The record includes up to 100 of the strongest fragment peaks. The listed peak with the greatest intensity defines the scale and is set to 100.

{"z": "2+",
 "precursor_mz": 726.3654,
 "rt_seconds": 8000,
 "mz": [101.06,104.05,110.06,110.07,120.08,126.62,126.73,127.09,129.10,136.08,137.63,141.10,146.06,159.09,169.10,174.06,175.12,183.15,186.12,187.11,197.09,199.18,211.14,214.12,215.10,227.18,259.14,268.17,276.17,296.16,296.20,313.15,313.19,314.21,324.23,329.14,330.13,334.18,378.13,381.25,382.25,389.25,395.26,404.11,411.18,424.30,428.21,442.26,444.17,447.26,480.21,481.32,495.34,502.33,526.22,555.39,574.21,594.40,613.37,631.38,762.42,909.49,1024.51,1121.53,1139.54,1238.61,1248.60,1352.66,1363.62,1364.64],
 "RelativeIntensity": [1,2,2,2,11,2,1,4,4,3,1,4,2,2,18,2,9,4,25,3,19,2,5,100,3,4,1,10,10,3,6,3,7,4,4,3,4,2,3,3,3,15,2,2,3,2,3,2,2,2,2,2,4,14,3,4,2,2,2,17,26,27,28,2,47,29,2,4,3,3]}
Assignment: VNVDDFMEILTR [almost certain]
Mods: none | Monoisotopic mass: 1450.7126 Da | Mass error: +2.5 ppm | Explained intensity: 78% | Cleavages seen: 11 of 11 | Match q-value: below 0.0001 | Source protein: Uncharacterized protein (NEMVEDRAFT_v1g243450, A7S7W7) | Position in protein: 634-645 | Residues the ladder does not order: none
Assignments:
mz,ion
214.12,b2
1139.54,y9
1238.61,y10
1024.51,y8
909.49,y7
762.42,y6
186.12,a2
197.09,b2-NH3
631.38,y5
389.25,y3
502.33,y4
120.08,Imm-F
276.17,y2
175.12,y1
313.19,b3
330.13,internal-VDD
227.18,internal-IL
1352.66,y11
329.14,internal-NVD
187.11,internal-VD-CO
526.22,b5-NH3
378.13,internal-DDF
411.18,b4-NH3
428.21,b4
296.16,b3-NH3
215.10,internal-VD
444.17,internal-NVDD
1121.53,y9-H2O
199.18,internal-IL-CO
613.37,y5-H2O
104.05,Imm-M
259.14,y2-NH3

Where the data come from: The specimen is from Nematostella vectensis. Proteins were cut into peptides with trypsin. Mass spectrometer Q Exactive, fragmentation HCD.